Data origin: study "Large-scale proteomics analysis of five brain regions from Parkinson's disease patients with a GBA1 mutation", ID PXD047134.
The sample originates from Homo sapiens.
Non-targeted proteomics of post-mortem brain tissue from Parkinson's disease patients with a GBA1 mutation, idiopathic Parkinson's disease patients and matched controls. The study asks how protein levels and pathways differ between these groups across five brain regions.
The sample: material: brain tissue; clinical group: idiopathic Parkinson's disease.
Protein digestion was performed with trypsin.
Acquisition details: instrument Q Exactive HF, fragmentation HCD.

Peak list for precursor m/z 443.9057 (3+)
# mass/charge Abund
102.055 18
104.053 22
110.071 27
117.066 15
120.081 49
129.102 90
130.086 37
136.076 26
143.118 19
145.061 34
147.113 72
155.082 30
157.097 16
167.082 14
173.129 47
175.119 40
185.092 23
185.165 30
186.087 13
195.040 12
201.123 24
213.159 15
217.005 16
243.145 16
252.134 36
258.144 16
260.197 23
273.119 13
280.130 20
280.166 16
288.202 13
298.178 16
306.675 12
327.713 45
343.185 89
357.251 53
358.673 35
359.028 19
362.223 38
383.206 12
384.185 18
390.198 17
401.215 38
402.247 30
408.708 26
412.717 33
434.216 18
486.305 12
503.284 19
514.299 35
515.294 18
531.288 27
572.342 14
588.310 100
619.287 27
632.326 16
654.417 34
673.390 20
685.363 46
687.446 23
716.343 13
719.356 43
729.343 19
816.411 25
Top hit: KNSAIPSELNEK
Est. probability: 0.99
Next best: none close
Modified residues: none
Chemical formula: C56H96N16O21
Theoretical neutral mass: 1328.6936 Da
Precursor error: +1.3 ppm
Matched intensity: 30%
Backbone bonds with an ion: 8 of 11
Species: Homo sapiens
Residues whose order the peaks leave open: K1-N2, S3-A4, N10-E11
Explained peaks: y1-H2O 129.10; y1 147.11; y6 719.36; b4 401.22; y1-NH3 130.09; b5 514.30; y7²⁺ 408.71; y7 816.41; y4 503.28; b4-NH3 384.19; imm. E 102.06; y3 390.20; y2-H2O 258.14; y5 632.33; b2 243.15; internal IPS 298.18; internal IPS-H2O 280.17; internal NSA 273.12; a5 486.31; b4-H2O 383.21